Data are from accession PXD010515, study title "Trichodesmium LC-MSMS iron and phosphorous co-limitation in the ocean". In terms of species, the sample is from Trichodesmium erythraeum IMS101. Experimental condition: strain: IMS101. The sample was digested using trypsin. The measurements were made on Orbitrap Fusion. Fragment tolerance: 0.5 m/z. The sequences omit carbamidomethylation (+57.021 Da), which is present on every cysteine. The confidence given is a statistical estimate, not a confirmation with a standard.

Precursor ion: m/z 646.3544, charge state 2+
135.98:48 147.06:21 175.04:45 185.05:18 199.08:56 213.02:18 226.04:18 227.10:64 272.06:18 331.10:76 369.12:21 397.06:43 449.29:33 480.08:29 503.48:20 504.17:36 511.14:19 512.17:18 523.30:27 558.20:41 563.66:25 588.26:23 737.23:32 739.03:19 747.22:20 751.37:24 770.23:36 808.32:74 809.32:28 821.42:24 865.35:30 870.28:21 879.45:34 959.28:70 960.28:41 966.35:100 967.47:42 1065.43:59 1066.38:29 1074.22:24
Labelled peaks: y1 +R 175.04, y3 +GV 331.10, y6 +AAD 588.26, y7 +Y 751.37, y8 +G 808.32, y9 +A 879.45, y10 +S 966.35, y11 +V 1065.43, b2 +IL 227.10, b6-H2O 523.30, a2 199.08, imm(Y) 135.98, y8 iso1 809.32, y10 iso1 967.47, y11 iso1 1066.38
Interpretation: ILVSAGYAADGVR
ID confidence: 99%
Formula: C57H94N16O18; Monoisotopic mass: 1290.6932 Da; Bond coverage: 8 of 12; Measured neutral mass: 1290.694 Da; Stretches of unproven order: A8-D10, G11-V12